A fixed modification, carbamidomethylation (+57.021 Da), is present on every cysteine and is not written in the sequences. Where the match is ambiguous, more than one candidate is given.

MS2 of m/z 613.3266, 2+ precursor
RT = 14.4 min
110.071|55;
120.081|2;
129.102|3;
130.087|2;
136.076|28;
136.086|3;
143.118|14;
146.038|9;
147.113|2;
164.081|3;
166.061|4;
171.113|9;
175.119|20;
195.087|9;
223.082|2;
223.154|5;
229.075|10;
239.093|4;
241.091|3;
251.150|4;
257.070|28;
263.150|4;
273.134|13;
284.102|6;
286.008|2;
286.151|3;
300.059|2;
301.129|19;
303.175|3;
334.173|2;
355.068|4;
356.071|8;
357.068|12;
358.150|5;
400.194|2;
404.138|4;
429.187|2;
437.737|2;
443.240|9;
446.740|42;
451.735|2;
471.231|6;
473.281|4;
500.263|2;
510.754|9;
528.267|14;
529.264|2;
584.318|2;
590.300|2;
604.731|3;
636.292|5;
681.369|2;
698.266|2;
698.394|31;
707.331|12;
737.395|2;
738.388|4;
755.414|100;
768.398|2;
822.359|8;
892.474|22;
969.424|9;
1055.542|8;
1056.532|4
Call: AVYHGPQGLQR
Reliability: 99%
Molecular formula: C54H84N18O15
Monoisotopic mass: 1224.6364 Da
Precursor mass error: +1.9 ppm
Matched intensity: 69%
Bond coverage: 7 of 10
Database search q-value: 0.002
Residues whose order the peaks leave open: A1-V2, P6-Q7, G8-L9
Fragment matches: 110.071 = immonium H | 136.076 = immonium Y | 143.118 = a2 | 171.113 = b2 | 175.119 = y1 | 195.087 = int HG | 273.134 = int YH-CO | 286.151 = y2-NH3 | 301.129 = int YH | 303.175 = y2 | 334.173 = b3 | 358.150 = int YHG | 400.194 = int VYH | 443.240 = a4 | 446.740 = y8++ | 471.231 = b4 | 473.281 = y4 | 528.267 = y9++ | 584.318 = y5-NH3 | 681.369 = y6-NH3 | 698.394 = y6 | 738.388 = y7-NH3 | 755.414 = y7 | 892.474 = y8 | 1055.542 = y9

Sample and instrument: The digesting enzyme was trypsin. Measured on Q Exactive (HCD).